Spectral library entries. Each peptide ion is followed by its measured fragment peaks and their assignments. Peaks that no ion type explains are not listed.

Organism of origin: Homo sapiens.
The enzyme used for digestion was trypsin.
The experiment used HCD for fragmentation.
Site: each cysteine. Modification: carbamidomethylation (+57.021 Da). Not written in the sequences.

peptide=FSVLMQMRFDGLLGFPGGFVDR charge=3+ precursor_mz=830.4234
120.08; 30 = immonium F
175.12; 16 = y1
199.18; 4 = int. LL-CO
207.11; 3 = a2
217.10; 4 = b2-H2O
227.18; 5 = int. LL
235.11; 5 = b2
316.17; 17 = b3-H2O
334.18; 5 = b3
341.22; 4 = int. GLLG
374.19; 33 = y7²⁺
593.30; 6 = y5
650.33; 14 = y6
704.34; 4 = b12-H2O²⁺
730.36; 3 = y7-NH3
747.38; 100 = y7
894.45; 4 = y8
951.47; 47 = y9
956.48; 12 = y17²⁺
1022.01; 17 = y18²⁺
1064.56; 11 = y10
1078.54; 13 = y19²⁺
1312.64; 5 = b11
1425.70; 5 = b12
1595.82; 4 = b14
Confidence in the match: 0.99